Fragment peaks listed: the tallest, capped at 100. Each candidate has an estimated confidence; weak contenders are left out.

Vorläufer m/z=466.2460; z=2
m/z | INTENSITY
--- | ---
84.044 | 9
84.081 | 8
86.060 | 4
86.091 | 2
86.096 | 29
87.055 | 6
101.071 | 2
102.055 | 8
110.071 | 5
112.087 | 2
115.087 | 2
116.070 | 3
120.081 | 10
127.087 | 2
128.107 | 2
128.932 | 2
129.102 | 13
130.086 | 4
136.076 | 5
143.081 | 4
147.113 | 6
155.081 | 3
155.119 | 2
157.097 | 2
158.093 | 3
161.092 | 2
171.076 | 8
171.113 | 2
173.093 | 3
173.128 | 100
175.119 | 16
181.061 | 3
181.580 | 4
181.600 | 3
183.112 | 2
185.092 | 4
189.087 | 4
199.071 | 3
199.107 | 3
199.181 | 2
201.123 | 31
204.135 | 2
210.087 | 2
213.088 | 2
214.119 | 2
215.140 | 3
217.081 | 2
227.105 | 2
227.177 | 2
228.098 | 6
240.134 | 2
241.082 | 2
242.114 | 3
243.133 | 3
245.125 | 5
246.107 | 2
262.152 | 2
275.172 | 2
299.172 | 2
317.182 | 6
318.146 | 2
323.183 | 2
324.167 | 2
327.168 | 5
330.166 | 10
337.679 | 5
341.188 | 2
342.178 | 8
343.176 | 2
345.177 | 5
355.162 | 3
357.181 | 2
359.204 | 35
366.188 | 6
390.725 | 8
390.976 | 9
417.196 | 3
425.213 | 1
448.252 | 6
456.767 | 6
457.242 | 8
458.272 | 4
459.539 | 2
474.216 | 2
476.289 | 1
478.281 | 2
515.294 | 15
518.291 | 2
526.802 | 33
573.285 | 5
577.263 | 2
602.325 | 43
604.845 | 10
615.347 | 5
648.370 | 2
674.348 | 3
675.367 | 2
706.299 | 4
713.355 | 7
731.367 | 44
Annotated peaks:
mz,ion
84.04,imm(E-H2O)
102.06,a1
112.09,imm(R-NH3)
158.09,y1-NH3
175.12,y1
201.12,a2
228.10,internal TSG-H2O
246.11,internal TSG
330.17,b3
342.18,y3-NH3
345.18,internal VTSG
359.20,y3
417.20,b4
457.24,prec-H2O++
458.27,y4
474.22,b5
515.29,y5
573.29,b6
602.33,y6
Candidates, best first: {"EVTSGVSPR": "70%", "something else": "30%"}

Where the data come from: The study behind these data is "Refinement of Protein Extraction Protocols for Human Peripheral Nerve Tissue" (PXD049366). Derived from Homo sapiens. Proteolysis was carried out with trypsin. Data were collected with HCD fragmentation on Orbitrap Eclipse.